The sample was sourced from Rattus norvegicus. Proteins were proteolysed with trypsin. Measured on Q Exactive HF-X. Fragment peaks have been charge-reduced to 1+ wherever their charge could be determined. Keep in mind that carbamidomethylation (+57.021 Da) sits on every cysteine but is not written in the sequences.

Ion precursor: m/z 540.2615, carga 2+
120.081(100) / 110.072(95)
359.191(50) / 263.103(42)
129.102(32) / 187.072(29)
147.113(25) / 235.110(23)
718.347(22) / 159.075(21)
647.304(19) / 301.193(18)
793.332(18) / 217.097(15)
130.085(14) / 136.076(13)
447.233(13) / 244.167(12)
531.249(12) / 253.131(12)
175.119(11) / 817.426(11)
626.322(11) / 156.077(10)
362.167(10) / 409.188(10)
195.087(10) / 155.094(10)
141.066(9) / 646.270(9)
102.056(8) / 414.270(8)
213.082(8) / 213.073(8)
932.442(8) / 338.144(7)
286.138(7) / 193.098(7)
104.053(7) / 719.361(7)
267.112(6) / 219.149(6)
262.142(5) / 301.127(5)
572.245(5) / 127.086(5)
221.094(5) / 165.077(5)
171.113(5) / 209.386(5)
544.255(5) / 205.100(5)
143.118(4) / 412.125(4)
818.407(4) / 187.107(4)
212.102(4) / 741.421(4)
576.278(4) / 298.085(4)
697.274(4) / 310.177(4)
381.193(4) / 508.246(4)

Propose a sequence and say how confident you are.
FDVAAEHYK
Reliability: high, 99%
Could also be: -

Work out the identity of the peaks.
{"y1+": 147.113, "y2+": 310.177, "y3+": 447.233, "y4+": 576.278, "y5+": 647.304, "y6+": 718.347, "y7+": 817.426, "y8+": 932.442, "b2+": 263.103, "b3+": 362.167, "y1-H2O+": 129.102, "y1-NH3+": 130.085, "a2+": 235.110, "parent-H2O++": 531.249, "int(VA-CO)": 143.118, "int(VA)": 171.113, "int(DVA)": 286.138, "int(HY)": 301.127, "int(AEH)": 338.144, "immonium E": 102.056, "immonium H": 110.072, "immonium F": 120.081, "immonium Y": 136.076}

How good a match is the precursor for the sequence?
The deviation from the calculated m/z of 540.2615 is +0.1 ppm.

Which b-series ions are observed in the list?
b2 and b3.

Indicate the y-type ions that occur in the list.
y1, y2, y3, y4, y5, y6, y7 and y8.